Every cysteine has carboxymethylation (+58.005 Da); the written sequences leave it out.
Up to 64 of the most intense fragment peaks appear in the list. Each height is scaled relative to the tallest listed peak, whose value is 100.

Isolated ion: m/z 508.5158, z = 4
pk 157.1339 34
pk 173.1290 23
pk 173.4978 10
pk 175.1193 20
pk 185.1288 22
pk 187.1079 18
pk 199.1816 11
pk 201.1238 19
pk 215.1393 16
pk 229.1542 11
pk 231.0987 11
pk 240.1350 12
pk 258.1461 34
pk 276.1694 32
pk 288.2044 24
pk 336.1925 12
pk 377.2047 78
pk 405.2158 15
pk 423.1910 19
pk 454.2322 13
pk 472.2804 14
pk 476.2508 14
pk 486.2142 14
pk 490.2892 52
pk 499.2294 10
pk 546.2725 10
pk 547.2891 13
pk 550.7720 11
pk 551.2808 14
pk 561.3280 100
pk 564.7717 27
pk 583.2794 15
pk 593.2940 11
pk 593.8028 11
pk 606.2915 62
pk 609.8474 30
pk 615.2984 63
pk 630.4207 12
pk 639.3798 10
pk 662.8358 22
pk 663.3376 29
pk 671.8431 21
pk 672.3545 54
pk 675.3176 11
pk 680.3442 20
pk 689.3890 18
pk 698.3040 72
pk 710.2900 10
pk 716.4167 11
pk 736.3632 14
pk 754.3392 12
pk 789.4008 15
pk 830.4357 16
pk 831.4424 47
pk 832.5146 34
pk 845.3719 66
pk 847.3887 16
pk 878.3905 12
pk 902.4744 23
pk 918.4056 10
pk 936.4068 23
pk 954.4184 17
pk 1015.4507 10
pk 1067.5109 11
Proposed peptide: FKEAADSEHLTLQALTEK - 99%
Chemical formula: C89H143N23O31; Calculated mass: 2030.0320 Da; Mass error: +1.0 ppm; Matched intensity: 51%; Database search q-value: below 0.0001; Precursor neutral mass: 2030.034 Da
Ions assigned: 377.2047 = y3 +TEK; 490.2892 = y4 +L; 561.3280 = y5 +A; 689.3890 = y6 +Q; 276.1694 = b2 +FK; 405.2158 = b3 +E; 476.2508 = b4 +A; 547.2891 = b5 +A; 878.3905 = b8 +DSE; 1015.4507 = b9 +H; 564.7717 = b10^2 +L; 615.2984 = b11^2 +T; 671.8431 = b12^2 +L; 258.1461 = y2-H2O; 472.2804 = y4-H2O; 672.3545 = y6-NH3; 336.1925 = y6-H2O^2; 499.2294 = b9-H2O^2; 606.2915 = b11-H2O^2; 662.8358 = b12-H2O^2; 157.1339 = internal AL-CO; 185.1288 = internal AL; 215.1393 = internal LT; 231.0987 = internal TE; 663.3376 = b12-H2O^2 isotope

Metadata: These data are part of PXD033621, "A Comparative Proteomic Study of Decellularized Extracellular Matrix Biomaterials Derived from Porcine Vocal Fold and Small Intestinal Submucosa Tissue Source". The sample was prepared from Sus scrofa. The protease used was trypsin. The data come from Orbitrap Fusion.